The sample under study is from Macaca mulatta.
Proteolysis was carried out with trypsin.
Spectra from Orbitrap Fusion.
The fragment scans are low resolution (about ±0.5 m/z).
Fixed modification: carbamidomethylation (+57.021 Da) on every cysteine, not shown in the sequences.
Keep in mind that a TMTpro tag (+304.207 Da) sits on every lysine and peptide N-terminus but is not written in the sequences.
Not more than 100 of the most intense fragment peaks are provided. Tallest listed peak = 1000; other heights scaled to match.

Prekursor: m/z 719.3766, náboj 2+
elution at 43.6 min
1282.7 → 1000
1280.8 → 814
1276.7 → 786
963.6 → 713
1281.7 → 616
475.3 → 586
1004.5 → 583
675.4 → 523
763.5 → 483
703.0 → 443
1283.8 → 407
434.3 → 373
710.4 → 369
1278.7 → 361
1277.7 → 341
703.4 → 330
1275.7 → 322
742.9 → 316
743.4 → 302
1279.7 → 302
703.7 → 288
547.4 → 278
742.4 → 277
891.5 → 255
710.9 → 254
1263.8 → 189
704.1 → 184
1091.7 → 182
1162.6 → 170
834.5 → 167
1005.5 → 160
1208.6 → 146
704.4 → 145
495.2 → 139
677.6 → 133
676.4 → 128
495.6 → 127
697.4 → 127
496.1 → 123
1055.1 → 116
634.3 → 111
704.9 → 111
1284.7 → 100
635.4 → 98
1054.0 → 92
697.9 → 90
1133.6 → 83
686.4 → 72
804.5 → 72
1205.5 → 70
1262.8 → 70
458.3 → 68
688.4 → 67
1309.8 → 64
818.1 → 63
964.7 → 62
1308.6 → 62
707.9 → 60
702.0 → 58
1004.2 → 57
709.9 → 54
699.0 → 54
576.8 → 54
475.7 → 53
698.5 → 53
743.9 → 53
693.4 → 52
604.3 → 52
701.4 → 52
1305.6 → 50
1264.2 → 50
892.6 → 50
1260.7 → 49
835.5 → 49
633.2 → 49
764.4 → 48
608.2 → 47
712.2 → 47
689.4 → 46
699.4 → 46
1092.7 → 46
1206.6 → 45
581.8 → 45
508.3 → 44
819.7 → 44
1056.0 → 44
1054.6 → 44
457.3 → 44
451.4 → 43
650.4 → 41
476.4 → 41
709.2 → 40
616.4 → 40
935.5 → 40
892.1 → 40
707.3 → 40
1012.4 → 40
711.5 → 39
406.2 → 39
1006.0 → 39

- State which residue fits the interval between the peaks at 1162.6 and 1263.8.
  The spacing comes out at 101.2. That corresponds to threonine (T), residue mass 101.0.

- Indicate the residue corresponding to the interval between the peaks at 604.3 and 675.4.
  gap=71.1; residue=alanine (A); residue mass=71.0

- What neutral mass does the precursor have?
  It is 1436.739 Da, since (m/z − 1.00728) × 2 gives that value.

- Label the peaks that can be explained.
  b6: 963.6
y4: 475.3
y9: 1004.5
y6: 675.4
b4: 763.5
b1: 434.3
prec-H2O^2: 710.4
b2: 547.4
y8: 891.5
b9: 1263.8
b7: 1091.7
b8: 1162.6
b5: 834.5
y9+i: 1005.5
y6+i: 676.4
b3: 634.3
y4-NH3: 458.3
b6+i: 964.7
y5: 604.3
b5+i: 835.5
b4+i: 764.4
b7+i: 1092.7
y4-H2O: 457.3
b3-H2O: 616.4
a6: 935.5
a1: 406.2

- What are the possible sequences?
  ELSEAEQATR, probability 99%

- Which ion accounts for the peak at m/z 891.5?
  Assignment for m/z 891.5: y8, i.e. the last 8 residues (SEAEQATR), charge 1+.

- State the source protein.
  Complement C3 (C3, H9EXI6), residues 430 to 439 (other genes whose proteins hold it: 1).

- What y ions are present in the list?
  y4, y5, y6, y8 and y9.

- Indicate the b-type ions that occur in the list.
  b1, b2, b3, b4, b5, b6, b7, b8 and b9.